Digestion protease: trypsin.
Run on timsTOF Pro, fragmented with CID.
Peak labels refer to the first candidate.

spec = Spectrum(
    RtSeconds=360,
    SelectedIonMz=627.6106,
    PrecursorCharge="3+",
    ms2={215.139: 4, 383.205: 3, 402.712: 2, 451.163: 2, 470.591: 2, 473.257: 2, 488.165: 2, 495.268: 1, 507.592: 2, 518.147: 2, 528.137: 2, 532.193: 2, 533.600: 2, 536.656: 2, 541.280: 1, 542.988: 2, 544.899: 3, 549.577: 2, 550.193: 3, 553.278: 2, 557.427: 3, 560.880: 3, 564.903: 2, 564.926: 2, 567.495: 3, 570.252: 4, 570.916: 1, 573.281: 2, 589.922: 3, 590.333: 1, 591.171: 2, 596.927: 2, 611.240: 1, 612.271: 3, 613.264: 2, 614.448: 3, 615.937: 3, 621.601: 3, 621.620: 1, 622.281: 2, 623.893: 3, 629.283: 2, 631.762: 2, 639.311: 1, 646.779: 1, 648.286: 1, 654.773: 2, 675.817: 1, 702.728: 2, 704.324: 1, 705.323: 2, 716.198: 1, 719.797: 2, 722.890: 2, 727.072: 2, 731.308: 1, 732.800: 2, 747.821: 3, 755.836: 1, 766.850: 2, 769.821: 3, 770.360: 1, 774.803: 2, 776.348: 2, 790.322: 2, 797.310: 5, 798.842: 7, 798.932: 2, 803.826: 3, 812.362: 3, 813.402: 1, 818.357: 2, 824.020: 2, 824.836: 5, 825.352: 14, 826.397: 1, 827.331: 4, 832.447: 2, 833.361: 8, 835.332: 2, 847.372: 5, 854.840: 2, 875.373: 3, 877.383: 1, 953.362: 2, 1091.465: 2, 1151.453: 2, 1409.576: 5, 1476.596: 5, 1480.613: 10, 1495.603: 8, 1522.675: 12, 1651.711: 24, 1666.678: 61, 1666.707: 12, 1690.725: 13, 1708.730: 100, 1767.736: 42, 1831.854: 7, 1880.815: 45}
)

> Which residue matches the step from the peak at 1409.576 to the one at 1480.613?
With a residue mass of 71.037, alanine (A) matches the gap of 71.037.

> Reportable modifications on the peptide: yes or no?
No, none to report.

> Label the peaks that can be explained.
b2: 215.139
b3-H2O: 383.205
b5-H2O: 541.280
y16+++: 589.922
prec-H2O+++: 621.601
b11++: 675.817
b12++: 704.324
y8: 797.310
y15-H2O++: 824.836
y16-H2O++: 875.373
y13: 1409.576
y14: 1480.613
b13: 1522.675
b14: 1651.711
y15: 1666.678
b15-H2O: 1690.725
b15: 1708.730
y16: 1767.736
prec: 1880.815

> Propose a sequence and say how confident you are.
LTWASHEKMHEGDEGPG - confident, 99%